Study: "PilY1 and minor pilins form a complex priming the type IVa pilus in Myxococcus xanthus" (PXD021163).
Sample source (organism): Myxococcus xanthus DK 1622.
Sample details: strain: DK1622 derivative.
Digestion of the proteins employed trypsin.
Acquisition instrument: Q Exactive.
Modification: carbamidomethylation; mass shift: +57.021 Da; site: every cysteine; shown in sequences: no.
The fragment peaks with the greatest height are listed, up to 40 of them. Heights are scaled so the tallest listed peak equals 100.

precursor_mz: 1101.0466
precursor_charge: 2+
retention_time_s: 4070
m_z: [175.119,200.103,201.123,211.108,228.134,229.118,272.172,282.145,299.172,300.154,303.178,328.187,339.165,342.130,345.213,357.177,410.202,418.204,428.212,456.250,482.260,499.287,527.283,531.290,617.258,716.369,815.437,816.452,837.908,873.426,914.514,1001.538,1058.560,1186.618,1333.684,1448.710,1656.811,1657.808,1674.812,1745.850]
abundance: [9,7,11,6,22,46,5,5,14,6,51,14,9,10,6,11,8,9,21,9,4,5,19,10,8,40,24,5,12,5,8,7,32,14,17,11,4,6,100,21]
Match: VEVQAPEDFQGSVVGQLN(+0.98)QR - very high
Mods: deamidation on N18
Elemental formula: C94H149N27O34
Theoretical neutral mass: 2200.0760 Da
Intensity explained: 94%
Cleavages seen: 16 of 19
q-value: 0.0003
From protein: Elongation factor G 1 (fusA1, Q1D9P5)
Measured neutral mass: 2200.079 Da
Peaks accounted for: 175.119: y1+ | 200.103: internal-QA | 201.123: a2+ | 211.108: b2-H2O+ | 228.134: internal-VQ | 229.118: b2+ | 299.172: internal-VQA | 303.178: y2+ | 328.187: b3+ | 339.165: internal-EVQ-H2O | 342.130: internal-PED | 357.177: internal-EVQ | 418.204: y3+ | 428.212: internal-EVQA | 456.250: b4+ | 499.287: a5+ | 527.283: b5+ | 531.290: y4+ | 617.258: internal-PEDFQ | 716.369: y6+ | 815.437: y7+ | 837.908: y15++ | 873.426: y16++ | 914.514: y8+ | 1001.538: y9+ | 1058.560: y10+ | 1186.618: y11+ | 1333.684: y12+ | 1448.710: y13+ | 1656.811: y15-H2O+ | 1657.808: y15-H2O+ isotope | 1674.812: y15+ | 1745.850: y16+